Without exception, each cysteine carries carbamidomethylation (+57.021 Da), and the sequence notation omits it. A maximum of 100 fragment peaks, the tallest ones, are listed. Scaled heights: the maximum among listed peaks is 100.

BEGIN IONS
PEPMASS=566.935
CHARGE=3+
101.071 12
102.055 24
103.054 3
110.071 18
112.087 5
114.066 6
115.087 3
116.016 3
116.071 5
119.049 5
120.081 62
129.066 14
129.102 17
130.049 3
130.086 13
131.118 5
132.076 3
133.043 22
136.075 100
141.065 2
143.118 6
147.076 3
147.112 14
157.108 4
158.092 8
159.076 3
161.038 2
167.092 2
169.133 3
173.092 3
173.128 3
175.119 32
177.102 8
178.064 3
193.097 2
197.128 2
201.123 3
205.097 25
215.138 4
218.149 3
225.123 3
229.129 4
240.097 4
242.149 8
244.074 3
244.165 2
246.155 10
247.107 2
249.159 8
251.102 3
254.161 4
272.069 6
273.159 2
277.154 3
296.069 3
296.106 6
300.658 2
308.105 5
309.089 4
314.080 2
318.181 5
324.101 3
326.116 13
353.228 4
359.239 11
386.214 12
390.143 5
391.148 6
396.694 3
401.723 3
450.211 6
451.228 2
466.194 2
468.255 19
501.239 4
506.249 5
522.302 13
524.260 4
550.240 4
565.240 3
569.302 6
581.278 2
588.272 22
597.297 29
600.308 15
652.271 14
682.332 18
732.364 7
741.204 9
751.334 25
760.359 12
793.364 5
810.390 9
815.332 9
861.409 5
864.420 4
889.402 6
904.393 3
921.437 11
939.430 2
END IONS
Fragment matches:
y1 175.119
y2 246.155
y3 359.239
y4 522.302
y5 682.332
y6 810.390
y7 939.430
b2 254.161
b3 353.228
b4 468.255
b5 597.297
b6 760.359
b7 889.402
y1-H2O 157.108
y1-NH3 158.092
y2-NH3 229.129
y6-NH3 793.364
b4-NH3 451.228
a5 569.302
a6 732.364
a7 861.409
internal QCYL 565.240
immonium Q 101.071
immonium E 102.055
immonium R-NH3 112.087
immonium C(cam) 133.043
immonium Y 136.075
Call: RPVDEYEQCYLAR, confident, 99%
PTMs: only the fixed ones | Calculated monoisotopic mass: 1697.7832 Da | Bonds covered: 11 of 12 | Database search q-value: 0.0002 | Neutral mass: 1697.783 Da | Residues whose order the peaks leave open: R1-P2

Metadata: The origin of the sample is Rattus norvegicus. Sample conditions: method: nanoLC-MS/MS, data-dependent acquisition, label-free. Proteins were subjected to digestion with trypsin.